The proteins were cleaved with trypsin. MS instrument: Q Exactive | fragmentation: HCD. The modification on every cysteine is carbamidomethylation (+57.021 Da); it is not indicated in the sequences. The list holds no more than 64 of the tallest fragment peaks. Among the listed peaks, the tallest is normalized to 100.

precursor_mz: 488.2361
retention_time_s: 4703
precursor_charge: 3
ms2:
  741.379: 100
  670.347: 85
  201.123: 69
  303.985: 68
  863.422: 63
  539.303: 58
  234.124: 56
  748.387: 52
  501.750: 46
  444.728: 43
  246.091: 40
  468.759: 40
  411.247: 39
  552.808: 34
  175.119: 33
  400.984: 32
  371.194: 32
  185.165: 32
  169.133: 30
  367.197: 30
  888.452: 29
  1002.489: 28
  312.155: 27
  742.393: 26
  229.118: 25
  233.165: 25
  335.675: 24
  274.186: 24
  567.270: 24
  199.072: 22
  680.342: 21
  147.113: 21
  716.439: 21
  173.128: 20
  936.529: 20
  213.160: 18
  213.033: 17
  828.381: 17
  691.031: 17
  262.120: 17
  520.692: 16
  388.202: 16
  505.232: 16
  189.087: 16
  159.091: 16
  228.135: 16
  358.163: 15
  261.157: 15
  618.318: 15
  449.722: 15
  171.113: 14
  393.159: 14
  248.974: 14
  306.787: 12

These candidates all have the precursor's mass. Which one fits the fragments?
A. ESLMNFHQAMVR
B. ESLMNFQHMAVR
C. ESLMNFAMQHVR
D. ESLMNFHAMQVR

Option C.

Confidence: 99%
Interpreted peaks: 175.119 y(1), 274.186 y(2), 411.247 y(3), 539.303 y(4), 670.347 y(5), 335.675 y(5)^2, 741.379 y(6), 371.194 y(6)^2, 888.452 y(7), 444.728 y(7)^2, 1002.489 y(8), 501.750 y(8)^2, 567.270 y(9)^2, 199.072 b(2)-H2O, 312.155 b(3)-H2O, 189.087 a(2), 393.159 internal MNF